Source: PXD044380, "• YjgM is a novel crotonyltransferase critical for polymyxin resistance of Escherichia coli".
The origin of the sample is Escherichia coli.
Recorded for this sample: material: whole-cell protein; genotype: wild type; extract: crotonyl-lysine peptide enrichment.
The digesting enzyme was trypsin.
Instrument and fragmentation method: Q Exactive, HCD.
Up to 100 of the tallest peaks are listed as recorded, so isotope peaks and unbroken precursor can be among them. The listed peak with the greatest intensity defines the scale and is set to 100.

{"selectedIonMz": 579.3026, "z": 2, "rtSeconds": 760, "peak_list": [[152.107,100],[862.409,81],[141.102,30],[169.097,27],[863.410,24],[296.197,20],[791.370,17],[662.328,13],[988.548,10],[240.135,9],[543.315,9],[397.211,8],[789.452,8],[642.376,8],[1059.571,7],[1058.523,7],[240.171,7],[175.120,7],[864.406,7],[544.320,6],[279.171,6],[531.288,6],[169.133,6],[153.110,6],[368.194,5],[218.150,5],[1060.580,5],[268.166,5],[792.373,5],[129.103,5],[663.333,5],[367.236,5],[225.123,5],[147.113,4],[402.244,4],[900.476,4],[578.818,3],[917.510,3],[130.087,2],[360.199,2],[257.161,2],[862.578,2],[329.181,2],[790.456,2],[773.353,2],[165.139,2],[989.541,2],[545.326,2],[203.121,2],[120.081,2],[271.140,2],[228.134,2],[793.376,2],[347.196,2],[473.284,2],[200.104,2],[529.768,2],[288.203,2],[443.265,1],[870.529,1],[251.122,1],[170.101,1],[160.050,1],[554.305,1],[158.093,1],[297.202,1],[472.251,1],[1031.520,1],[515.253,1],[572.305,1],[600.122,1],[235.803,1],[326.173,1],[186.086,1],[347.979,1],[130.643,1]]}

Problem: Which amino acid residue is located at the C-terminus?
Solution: R, arginine.

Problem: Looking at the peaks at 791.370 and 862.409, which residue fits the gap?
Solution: gap=71.039; residue=alanine (A); residue mass=71.037

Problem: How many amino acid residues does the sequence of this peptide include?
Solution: Its length is 9 residues.

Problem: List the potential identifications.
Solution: VK(+68.03)AEMENLR (99%)

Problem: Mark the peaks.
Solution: y1-NH3 158.093, y1 175.120, b2-NH3 279.171, y2 288.203, b2 296.197, b2 isotope 297.202, b3 367.236, K(+68.03)AE internal 397.211, y3 402.244, y8 2+ 529.768, y4 531.288, y5 662.328, y5 isotope 663.333, y6-H2O 773.353, y6 791.370, y6 isotope 792.373, y6 2nd isotope 793.376, y7 862.409, y7 isotope 863.410, y7 2nd isotope 864.406, y8 1058.523